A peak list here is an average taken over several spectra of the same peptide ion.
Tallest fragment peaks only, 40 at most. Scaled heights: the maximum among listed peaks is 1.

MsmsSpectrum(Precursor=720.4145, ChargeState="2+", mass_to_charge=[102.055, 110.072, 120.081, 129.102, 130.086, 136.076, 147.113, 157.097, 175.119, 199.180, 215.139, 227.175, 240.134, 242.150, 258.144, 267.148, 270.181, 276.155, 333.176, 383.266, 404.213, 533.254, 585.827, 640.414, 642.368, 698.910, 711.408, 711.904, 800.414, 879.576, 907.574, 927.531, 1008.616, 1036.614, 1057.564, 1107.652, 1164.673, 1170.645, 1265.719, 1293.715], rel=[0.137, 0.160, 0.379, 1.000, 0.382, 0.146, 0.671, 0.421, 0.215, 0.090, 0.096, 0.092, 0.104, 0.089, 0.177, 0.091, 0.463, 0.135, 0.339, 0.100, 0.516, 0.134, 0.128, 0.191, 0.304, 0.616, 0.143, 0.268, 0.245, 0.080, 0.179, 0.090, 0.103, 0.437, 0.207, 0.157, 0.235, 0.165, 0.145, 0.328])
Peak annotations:
  147.113 y1 +K
  276.155 y2 +E
  333.176 y3 +G
  404.213 y4 +A
  533.254 y5 +E
  800.414 y8 +PAV
  1057.564 y10 +TR
  1170.645 y11 +L
  585.827 y11++
  642.368 y12++ +L
  157.097 b1 +[Carbamyl]-I
  270.181 b2 +L
  383.266 b3 +L
  640.414 b5 +TR
  907.574 b8 +PAV
  1036.614 b9 +E
  1107.652 b10 +A
  1164.673 b11 +G
  1293.715 b12 +E
  130.086 y1-NH3
  258.144 y2-H2O
  1265.719 y12-H2O
  129.102 a1
  879.576 a8
  1008.616 a9
  711.408 precursor-H2O++
  711.904 precursor-NH3++
  199.180 internal-LL-CO
  215.139 internal-LT
  227.175 internal-LL
  102.055 imm E
Top hit: [Carbamyl]-ILLTRPAVEAGEK
Probability: 99%
Alternative assignments: none
PTMs: carbamylation on the N-terminus
Theoretical neutral mass: 1438.8144 Da
Share of listed intensity explained: 81%
Bond coverage: 9 of 12
Source protein: PhoH-like protein (ybeZ, P0A9K3)
Taxon: Escherichia coli
Order not fixed by the main ion series: T4-R5, P6-V8

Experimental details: Sample source (organism): Escherichia coli. Note that fragmentation was by HCD.